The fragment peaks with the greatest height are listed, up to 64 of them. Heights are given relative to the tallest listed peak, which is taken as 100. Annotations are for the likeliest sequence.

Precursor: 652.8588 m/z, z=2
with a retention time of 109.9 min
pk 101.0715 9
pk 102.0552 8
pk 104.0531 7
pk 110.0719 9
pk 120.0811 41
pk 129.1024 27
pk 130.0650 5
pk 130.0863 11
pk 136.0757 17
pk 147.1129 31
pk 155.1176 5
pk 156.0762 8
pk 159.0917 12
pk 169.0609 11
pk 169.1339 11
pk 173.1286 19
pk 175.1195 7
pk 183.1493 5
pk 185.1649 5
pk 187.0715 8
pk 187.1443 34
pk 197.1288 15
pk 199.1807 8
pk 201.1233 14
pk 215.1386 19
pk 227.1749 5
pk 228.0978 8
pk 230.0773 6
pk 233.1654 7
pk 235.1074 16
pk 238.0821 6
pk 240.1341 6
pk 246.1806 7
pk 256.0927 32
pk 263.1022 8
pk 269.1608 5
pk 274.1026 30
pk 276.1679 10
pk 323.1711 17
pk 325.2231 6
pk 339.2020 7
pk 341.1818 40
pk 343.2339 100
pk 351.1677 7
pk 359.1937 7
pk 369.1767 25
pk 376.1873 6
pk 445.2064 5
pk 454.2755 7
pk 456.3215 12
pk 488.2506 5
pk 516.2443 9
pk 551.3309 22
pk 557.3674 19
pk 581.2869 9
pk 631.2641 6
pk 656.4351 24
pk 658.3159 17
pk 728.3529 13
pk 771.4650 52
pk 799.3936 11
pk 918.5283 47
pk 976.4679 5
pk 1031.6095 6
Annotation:
147.1129: y1 +K
246.1806: y2 +V
343.2339: y3 +P
456.3215: y4 +L
557.3674: y5 +T
656.4351: y6 +V
771.4650: y7 +D
918.5283: y8 +F
1031.6095: y9 +L
187.0715: b2 +EG
274.1026: b3 +S
129.1024: y1-H2O
130.0863: y1-NH3
325.2231: y3-H2O
169.0609: b2-H2O
256.0927: b3-H2O
369.1767: b4-H2O
516.2443: b5-H2O
631.2641: b6-H2O
102.0552: a1
169.1339: internal-PV-CO
173.1286: internal-SL-CO
187.1443: internal-TL-CO
197.1288: internal-PV
201.1233: internal-SL
215.1386: internal-TL
235.1074: internal-FD-CO
263.1022: internal-FD
376.1873: internal-LFD
120.0811: imm. F
Top hit: EGSLFDVTLPVK [99%]
Modifications: none | Monoisotopic mass: 1303.7024 Da | Precursor mass error: +0.5 ppm | Organism: Nematostella vectensis | Neutral mass: 1303.703 Da

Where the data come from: organism=Nematostella vectensis. Digestion protease: trypsin. MS/MS on Q Exactive, fragmentation by HCD.